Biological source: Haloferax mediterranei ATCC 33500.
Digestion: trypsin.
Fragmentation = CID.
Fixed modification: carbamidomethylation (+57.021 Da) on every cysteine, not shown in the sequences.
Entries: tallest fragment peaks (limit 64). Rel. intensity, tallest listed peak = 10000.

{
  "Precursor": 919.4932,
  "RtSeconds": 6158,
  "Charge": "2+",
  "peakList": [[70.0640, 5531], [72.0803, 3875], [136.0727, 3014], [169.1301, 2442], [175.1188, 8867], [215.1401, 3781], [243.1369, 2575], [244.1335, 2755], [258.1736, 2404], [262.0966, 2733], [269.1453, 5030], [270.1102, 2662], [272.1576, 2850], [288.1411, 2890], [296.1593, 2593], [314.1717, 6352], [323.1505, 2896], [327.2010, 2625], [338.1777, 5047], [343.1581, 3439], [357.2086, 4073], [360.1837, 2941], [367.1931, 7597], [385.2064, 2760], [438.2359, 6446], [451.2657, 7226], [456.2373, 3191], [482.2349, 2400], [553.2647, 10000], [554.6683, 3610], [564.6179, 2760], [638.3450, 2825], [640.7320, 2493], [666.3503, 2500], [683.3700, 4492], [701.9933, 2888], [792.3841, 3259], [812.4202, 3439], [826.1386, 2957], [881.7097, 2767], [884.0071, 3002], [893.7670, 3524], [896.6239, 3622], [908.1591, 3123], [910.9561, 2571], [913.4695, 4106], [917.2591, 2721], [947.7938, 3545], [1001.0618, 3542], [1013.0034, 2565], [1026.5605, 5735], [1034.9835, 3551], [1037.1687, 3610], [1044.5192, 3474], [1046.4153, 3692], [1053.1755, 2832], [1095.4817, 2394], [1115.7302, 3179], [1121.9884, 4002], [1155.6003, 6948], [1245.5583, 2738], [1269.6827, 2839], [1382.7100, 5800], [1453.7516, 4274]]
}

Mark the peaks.
y1: 175.1188
y2: 338.1777
y3: 451.2657
y7: 913.4695
y9: 1155.6003
y11: 1382.7100
y12: 1453.7516
b2: 243.1369
b3: 314.1717
b4: 385.2064
b5: 456.2373
b7: 683.3700
b8: 812.4202
b10: 1026.5605
b3-H2O: 296.1593
b4-H2O: 367.1931
b5-H2O: 438.2359
b6-NH3: 553.2647
b7-NH3: 666.3503
a2: 215.1401
int LAAA: 327.2010
imm(V): 72.0803

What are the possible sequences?
1. ELAAANLELTDFVLYR, high

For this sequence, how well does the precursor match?
With a calculated m/z of 919.4884, the error comes to +5.3 ppm.

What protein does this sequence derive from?
Epimerase (HFX_0842, I3R2V3), residues 255 to 270.

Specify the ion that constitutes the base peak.
The ion observed at m/z 553.2647 is b6-NH3. It represents the first 6 residues (ELAAAN), charge 1+ after loss of ammonia.

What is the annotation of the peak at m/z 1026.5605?
The peak at m/z 1026.5605 comes from b10, that is, the first 10 residues (ELAAANLELT), charge 1+.